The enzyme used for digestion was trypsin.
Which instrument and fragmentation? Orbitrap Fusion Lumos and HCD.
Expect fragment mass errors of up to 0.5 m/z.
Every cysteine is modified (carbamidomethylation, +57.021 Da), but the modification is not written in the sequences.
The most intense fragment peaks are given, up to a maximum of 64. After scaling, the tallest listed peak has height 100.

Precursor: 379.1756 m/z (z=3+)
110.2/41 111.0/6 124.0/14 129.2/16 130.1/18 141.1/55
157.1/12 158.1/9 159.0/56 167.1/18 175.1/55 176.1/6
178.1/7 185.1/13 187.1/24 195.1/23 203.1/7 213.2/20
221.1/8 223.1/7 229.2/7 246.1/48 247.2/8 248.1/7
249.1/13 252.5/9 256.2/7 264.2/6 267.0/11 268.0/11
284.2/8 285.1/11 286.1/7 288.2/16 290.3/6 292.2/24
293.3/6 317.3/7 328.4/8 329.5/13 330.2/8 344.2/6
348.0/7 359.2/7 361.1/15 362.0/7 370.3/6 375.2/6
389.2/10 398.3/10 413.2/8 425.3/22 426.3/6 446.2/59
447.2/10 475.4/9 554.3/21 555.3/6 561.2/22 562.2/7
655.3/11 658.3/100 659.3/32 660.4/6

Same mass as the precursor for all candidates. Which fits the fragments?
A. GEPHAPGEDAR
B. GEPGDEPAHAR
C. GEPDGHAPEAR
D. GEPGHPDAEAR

GEPGHPDAEAR, candidate D.

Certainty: confident, 99%
Fragment annotation: {"y1": 175.1, "y2": 246.1, "y3": 375.2, "y4": 446.2, "y5": 561.2, "y6": 658.3, "y6 2+": 329.5, "y7 2+": 398.3, "y8 3+": 285.1, "y9 2+": 475.4, "b2": 187.1, "b3": 284.2, "b6 2+": 288.2, "y1-H2O": 157.1, "a2": 159.0, "a3": 256.2, "immonium H": 110.2, "y4 iso1": 447.2, "y5 iso1": 562.2, "y6 iso1": 659.3}